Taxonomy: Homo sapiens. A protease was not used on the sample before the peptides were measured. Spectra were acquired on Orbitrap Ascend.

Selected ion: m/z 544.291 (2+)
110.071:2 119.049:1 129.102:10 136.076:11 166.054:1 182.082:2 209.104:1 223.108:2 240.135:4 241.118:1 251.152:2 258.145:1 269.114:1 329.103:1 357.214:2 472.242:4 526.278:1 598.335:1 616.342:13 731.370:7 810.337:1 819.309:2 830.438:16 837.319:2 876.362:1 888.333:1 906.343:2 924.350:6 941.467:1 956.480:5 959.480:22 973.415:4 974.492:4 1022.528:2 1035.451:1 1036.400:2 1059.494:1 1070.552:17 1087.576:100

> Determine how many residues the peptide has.
9 residues in total.

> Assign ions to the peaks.
616.342 = y(5) | 731.370 = y(6) | 830.438 = y(7) | 959.480 = y(8) | 258.145 = b(2) | 357.214 = b(3) | 472.242 = b(4) | 956.480 = b(8) | 598.335 = y(5)-H2O | 941.467 = y(8)-H2O | 240.135 = b(2)-H2O | 241.118 = b(2)-NH3 | 1087.576 = parent

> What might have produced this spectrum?
KEVDQREAL, probability 99%
Likely also present: YSDVHNCSY (2+), giving 182.082 = y(1) | 269.114 = y(2) | 819.309 = b(7) | 837.319 = y(7) | 906.343 = b(8) | 924.350 = y(8)